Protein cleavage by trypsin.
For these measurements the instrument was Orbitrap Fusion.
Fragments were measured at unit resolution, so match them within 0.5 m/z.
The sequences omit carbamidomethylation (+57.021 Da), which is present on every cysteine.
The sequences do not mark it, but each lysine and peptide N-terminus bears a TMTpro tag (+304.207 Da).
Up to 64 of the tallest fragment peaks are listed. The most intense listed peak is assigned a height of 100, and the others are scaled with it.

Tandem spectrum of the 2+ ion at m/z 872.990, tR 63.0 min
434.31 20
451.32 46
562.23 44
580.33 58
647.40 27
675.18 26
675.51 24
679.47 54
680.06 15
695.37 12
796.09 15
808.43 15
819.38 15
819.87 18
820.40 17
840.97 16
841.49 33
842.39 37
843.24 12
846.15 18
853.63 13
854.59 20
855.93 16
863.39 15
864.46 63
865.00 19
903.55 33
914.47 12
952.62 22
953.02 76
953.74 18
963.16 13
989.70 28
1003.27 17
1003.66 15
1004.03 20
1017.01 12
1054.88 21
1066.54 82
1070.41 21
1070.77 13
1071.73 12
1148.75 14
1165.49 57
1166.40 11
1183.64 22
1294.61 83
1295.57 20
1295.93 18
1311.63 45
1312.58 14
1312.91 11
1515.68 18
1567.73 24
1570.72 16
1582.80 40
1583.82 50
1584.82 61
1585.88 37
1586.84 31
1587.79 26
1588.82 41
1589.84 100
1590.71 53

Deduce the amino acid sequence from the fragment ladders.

The precursor is at m/z 872.990, its charge is 2+, and its neutral mass is 1743.965 Da.

y ladder from the C-terminus, baseline water + proton = 19.018:
y1 451.32: +432.30 = K(+304.21)
y2 580.33: +129.01 = E
y3 679.47: +99.14 = V
y4 842.39: +162.92 = Y
y6 1070.41: +228.02 = a gap consistent with D + L/I, or E + V, or M + P, or N + N
y7 1183.64: +113.23 = L/I
y8 1311.63: +127.99 = Q
Final y -> MH+: 433.34 = E with the terminal +304.21

From the N-terminus, the b series, with one proton (1.007) as its origin:
b2 562.23: +561.22 = a gap consistent with A + W, or C(+57.02) + P, or E + Q, or R + T, after taking off the terminal +304.21
b ion 903.55: +341.32 = a gap, not read here
b ion 1066.54: +162.99 = Y
b ion 1165.49: +98.95 = V
b ion 1294.61: +129.12 = E
Subtract the last b ion from the whole peptide (MH+, less water): 432.35 = K(+304.21)

Reading, N- to C-terminus: EQL(228.02 Da)YVEK (unresolved stretches are given as masses). Any L could be I.

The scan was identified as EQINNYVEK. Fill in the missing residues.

- NN: calculated 228.086, observed 228.02
Peptide mass: 1743.965 Da (calculated).

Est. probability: 0.99
Ion assignments:
451.32 → y1
580.33 → y2
679.47 → y3
842.39 → y4
1070.41 → y6
1183.64 → y7
1311.63 → y8
562.23 → b2
903.55 → b5
1066.54 → b6
1165.49 → b7
1294.61 → b8
647.40 → a3
434.31 → b1 or y1-NH3
843.24 → y4 isotope
1166.40 → b7 isotope
1295.57 → b8 isotope
1312.58 → y8 isotope